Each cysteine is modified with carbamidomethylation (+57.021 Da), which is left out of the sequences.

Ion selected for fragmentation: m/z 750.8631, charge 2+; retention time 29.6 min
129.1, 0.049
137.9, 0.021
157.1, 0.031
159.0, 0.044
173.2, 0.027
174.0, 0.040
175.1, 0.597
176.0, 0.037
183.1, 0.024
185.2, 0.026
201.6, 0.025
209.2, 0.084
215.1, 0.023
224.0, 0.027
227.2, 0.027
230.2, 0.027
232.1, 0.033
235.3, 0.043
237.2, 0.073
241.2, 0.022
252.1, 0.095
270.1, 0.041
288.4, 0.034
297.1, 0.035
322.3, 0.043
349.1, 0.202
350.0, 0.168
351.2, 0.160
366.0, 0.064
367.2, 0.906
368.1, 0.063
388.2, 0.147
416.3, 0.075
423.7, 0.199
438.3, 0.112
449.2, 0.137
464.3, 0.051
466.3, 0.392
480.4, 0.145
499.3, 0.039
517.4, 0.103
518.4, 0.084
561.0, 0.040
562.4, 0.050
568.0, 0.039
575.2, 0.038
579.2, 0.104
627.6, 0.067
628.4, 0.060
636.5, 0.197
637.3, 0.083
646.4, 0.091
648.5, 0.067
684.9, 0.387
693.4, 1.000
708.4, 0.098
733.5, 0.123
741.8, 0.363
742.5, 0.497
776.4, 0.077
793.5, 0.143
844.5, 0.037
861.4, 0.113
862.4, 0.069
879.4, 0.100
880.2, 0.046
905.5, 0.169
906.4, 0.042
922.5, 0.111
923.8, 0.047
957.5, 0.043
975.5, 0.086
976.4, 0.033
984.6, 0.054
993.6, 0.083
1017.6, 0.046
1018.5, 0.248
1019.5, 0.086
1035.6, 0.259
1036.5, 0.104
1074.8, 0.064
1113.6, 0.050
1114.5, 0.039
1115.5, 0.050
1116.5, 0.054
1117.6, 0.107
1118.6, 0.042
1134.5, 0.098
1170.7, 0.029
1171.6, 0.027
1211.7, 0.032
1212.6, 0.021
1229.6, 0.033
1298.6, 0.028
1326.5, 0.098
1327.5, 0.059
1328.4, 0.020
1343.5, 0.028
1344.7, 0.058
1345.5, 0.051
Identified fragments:
* 175.1 = y1
* 230.2 = b2
* 349.1 = b3-18
* 367.2 = b3
* 368.1 = b3 13C
* 388.2 = y3
* 438.3 = a4
* 449.2 = b4-17
* 466.3 = b4
* 499.3 = y4-18
* 517.4 = y4
* 562.4 = b5-17
* 636.5 = y10^2
* 646.4 = y5
* 693.4 = y11^2
* 708.4 = b6
* 741.8 = precursor-18^2
* 776.4 = y6-17
* 793.5 = y6
* 905.5 = y7-17
* 906.4 = y7-17 13C
* 922.5 = y7
* 984.6 = b8
* 1017.6 = y8-18
* 1018.5 = y8-17
* 1019.5 = y8-17 13C
* 1035.6 = y8
* 1036.5 = y8 13C
* 1113.6 = b9
* 1114.5 = b9 13C
* 1116.5 = y9-18
* 1117.6 = y9-17
* 1118.6 = y9-17 13C
* 1134.5 = y9
* 1298.6 = a11
* 1326.5 = b11
* 1327.5 = b11 13C
Best match: DNHVIEFEEGRR
Est. probability: 0.99
Also possible: none
Mods: none; Formula: C63H97N21O22; Precursor mass error: -0.0 ppm; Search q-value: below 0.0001; Precursor neutral mass: 1499.712 Da; Order taken from the database: G10-R11

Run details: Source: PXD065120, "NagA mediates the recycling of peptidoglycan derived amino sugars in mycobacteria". The sample derives from Mycolicibacterium smegmatis. The sample: material: whole cells; medium: Middlebrook 7H9; time: mid-exponential phase (OD600 0.8); genotype: nagA deletion mutant. Proteins were subjected to digestion with trypsin. Instrument | Orbitrap Fusion. Fragment masses are of low resolution, good to about 0.5 m/z.